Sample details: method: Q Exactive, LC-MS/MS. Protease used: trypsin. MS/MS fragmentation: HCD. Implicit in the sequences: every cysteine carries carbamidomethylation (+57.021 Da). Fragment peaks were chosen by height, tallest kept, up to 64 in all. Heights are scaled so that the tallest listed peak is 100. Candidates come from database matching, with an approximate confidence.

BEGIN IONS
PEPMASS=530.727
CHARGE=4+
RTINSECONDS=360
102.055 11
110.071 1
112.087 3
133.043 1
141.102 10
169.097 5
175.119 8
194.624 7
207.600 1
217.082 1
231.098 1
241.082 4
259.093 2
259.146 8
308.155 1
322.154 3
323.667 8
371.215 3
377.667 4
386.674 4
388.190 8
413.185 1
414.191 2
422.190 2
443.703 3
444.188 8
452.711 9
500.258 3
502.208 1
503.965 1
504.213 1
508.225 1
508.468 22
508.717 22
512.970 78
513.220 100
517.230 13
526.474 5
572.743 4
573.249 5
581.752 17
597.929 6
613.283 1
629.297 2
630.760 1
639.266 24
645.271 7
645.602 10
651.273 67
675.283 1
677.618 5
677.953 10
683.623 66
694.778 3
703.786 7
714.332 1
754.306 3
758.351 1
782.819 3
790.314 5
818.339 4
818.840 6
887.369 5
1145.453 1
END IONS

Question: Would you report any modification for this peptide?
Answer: No, there is none to report.

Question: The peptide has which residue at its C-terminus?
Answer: R (arginine).

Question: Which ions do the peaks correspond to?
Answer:
  175.119 y1
  194.624 y3²⁺
  259.146 y4²⁺
  323.667 y5²⁺
  388.190 y6²⁺
  452.711 y7²⁺
  517.230 y8²⁺
  581.752 y9²⁺
  639.266 y10²⁺
  703.786 y11²⁺
  754.306 y12²⁺
  782.819 y13²⁺
  818.339 y14²⁺
  597.929 y15³⁺
  651.273 y16³⁺
  683.623 y17³⁺
  512.970 y17⁴⁺
  169.097 b2
  613.283 b6
  714.332 b7
  422.190 b8²⁺
  371.215 y3-NH3
  500.258 y4-NH3
  629.297 y5-NH3
  443.703 y7-H2O²⁺
  508.225 y8-H2O²⁺
  508.717 y8-NH3²⁺
  572.743 y9-H2O²⁺
  694.778 y11-H2O²⁺
  413.185 b8-H2O²⁺
  141.102 a2
  526.474 precursor-NH3⁴⁺
  231.098 internal TE
  241.082 internal EE-H2O
  259.093 internal EE
  414.191 internal PCR
  102.055 imm(E)
  112.087 imm(R-NH3)
  133.043 imm(C(cam))
  513.220 y17⁴⁺+i
  573.249 y9-H2O²⁺+i
  818.840 y14²⁺+i

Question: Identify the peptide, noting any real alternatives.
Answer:
- APCRAGTEDEEEEEEGRR | 90%